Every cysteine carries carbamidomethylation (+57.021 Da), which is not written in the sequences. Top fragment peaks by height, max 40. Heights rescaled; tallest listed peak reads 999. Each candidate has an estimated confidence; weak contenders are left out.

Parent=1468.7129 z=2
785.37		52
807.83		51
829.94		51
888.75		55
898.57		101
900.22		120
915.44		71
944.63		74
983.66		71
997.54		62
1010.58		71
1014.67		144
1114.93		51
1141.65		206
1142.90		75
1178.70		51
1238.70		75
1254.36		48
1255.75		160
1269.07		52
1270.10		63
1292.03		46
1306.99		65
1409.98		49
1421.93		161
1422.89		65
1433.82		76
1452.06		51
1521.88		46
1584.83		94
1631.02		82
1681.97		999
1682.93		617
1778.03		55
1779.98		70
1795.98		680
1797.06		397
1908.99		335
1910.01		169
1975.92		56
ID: IQDDGAEWIINPYDEYAIEEAIQLK (fairly confident)
Formula: C133H198N30O45 | Calculated monoisotopic mass: 2935.4127 Da | Backbone bonds with an ion: 8 of 24 | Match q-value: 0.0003 | Species: Bacillus subtilis | Measured neutral mass: 2935.411 Da | Order not fixed by the main ion series: I1-W8, E15-Y16, A17-K25
Fragment assignments:
785.37		52 none
807.83		51 none
829.94		51 none
888.75		55 none
898.57		101 y15++ or b8-NH3
900.22		120 none
915.44		71 b8
944.63		74 none
983.66		71 none
997.54		62 none
1010.58		71 b9-H2O
1014.67		144 y9
1114.93		51 none
1141.65		206 b10
1142.90		75 none
1178.70		51 none
1238.70		75 b11-NH3
1254.36		48 none
1255.75		160 b11
1269.07		52 none
1270.10		63 none
1292.03		46 none
1306.99		65 none
1409.98		49 none
1421.93		161 y12
1422.89		65 y12 M+1
1433.82		76 none
1452.06		51 none
1521.88		46 none
1584.83		94 y13
1631.02		82 b14
1681.97		999 y14
1682.93		617 y14 M+1
1778.03		55 y15-H2O
1779.98		70 none
1795.98		680 y15
1797.06		397 y15 M+1
1908.99		335 y16
1910.01		169 y16 M+1
1975.92		56 b17-H2O

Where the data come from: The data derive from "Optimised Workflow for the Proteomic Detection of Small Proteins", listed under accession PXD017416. Organism(s): Bacillus subtilis subsp. subtilis str. 168. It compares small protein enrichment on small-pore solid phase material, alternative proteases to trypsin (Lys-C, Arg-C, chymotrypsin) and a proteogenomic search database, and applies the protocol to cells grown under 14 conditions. Sample conditions: strain: 168 trp+; material: cells; extract: trypsin digest; method: LTQ Orbitrap Elite, CID. The digesting enzyme was trypsin. Ion dissociation was performed by CID. Low-resolution MS/MS; allow 0.5 m/z on fragment masses.